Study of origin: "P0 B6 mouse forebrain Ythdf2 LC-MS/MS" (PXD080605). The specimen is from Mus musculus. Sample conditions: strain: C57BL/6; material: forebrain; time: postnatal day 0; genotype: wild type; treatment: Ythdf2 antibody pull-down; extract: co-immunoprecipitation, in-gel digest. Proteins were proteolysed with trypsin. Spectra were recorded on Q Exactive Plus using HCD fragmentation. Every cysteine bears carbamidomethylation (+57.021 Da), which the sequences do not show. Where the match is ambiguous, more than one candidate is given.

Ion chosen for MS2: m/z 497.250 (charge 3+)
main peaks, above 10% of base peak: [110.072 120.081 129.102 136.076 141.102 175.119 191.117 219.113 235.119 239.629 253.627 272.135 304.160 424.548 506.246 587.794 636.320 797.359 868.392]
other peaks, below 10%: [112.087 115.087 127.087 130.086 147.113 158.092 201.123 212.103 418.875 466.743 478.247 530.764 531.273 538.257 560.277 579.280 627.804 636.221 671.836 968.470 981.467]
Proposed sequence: FAPNQTRELEER (very high)
Calculated monoisotopic mass: 1488.7321 Da
Explained intensity: 59%
Backbone bonds with an ion: 6 of 11
Protein: Band 4.1-like protein 1 (Epb41l1, Q9Z2H5)
Taxon: Mus musculus
Residues whose order the peaks leave open: N4-Q5, T6-E10
Matched peaks: 120.081 immonium F; 636.320 y10(2+); 175.119 y1; 191.117 a2; 587.794 y9(2+); 304.160 y2; 424.548 y10(3+); 219.113 b2; 627.804 y10-NH3(2+); 158.092 y1-NH3; 671.836 y11(2+); 466.743 y7(2+); 212.103 int PN; 579.280 y9-NH3(2+); 112.087 immonium R-NH3
Further peaks fit a co-eluting peptide: RDPHLACVAYER, 3+, precursor 496.25. Ions: 272.135 b2; 506.246 b4; 538.257 y4; 797.359 y6; 868.392 y7